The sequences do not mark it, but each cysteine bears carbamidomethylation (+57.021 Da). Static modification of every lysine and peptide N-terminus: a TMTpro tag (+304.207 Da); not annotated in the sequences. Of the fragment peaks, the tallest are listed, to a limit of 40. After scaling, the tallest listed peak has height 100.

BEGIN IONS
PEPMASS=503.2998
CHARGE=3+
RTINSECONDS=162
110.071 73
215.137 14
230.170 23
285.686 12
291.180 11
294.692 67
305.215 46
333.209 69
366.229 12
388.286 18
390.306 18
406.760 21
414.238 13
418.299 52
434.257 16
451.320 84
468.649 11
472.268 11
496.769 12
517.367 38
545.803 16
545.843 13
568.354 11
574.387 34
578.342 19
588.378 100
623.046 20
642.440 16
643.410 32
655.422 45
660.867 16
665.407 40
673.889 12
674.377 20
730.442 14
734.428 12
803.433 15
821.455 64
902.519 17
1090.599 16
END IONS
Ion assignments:
ion	m/z
y1 +K	451.320
y2 +H	588.378
y2 2+	294.692
y7	1090.599
y7 2+	545.803
b1 +I	418.299
b2 +V	517.367
b3 +G	574.387
b4 +C	734.428
b5 +S	821.455
b5-H2O	803.433
b6-H2O	902.519
a1	390.306
immonium H	110.071
cleaved tag	305.215
Top candidate: IVGCSVHK (secure)
Molecular formula: C54[13C]14H116N14[15N]4O17S | Monoisotopic mass: 1506.8838 Da | Mass error: -4.1 ppm | Cleavages seen: 7 of 7

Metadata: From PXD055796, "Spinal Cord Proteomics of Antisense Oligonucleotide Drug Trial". Source organism: Homo sapiens. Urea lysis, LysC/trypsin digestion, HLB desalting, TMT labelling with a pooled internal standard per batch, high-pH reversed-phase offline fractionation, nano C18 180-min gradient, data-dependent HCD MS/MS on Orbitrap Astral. Sample details: run type: fraction series; material: spinal cord tissue; extract: high-pH reversed-phase peptide fraction; fraction: 23. Digested with trypsin. Precursors were fragmented using HCD; instrument: Orbitrap Astral.